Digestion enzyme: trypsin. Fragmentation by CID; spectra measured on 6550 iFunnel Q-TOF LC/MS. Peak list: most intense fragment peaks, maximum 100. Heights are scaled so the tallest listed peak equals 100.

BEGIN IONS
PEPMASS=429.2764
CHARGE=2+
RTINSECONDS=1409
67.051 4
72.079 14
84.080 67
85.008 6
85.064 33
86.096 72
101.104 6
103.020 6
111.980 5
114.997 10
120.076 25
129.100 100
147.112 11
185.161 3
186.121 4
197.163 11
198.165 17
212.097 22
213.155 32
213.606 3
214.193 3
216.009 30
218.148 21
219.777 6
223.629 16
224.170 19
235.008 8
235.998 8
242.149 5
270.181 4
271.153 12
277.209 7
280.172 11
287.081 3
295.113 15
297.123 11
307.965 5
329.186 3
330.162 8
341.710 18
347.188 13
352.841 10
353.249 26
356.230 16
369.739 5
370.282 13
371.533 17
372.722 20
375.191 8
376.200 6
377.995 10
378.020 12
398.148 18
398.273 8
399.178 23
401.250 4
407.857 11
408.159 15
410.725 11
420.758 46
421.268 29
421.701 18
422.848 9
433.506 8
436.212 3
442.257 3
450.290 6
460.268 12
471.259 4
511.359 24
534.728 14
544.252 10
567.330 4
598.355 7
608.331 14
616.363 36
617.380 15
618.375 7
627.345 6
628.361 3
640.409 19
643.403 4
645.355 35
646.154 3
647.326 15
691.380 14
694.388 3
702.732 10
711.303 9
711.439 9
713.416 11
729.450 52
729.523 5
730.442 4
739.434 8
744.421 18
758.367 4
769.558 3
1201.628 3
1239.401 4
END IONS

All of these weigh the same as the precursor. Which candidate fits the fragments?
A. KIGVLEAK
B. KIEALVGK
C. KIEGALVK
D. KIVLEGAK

A, which is KIGVLEAK.

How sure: high, 99%
Fragment matches:
129.100,y1-H2O
86.096,Imm-L/I
84.080,Imm-K-NH3
729.450,y7
420.758,precursor-NH3^2
616.363,y6
511.359,b5
218.148,y2
640.409,b6
356.230,b7^2
72.079,Imm-V
370.282,a4
347.188,y3
460.268,y4
280.172,y5^2
147.112,y1
711.439,b7
330.162,y3-NH3
398.273,b4
598.355,y6-H2O
270.181,internal-IGV
329.186,y3-H2O
214.193,a2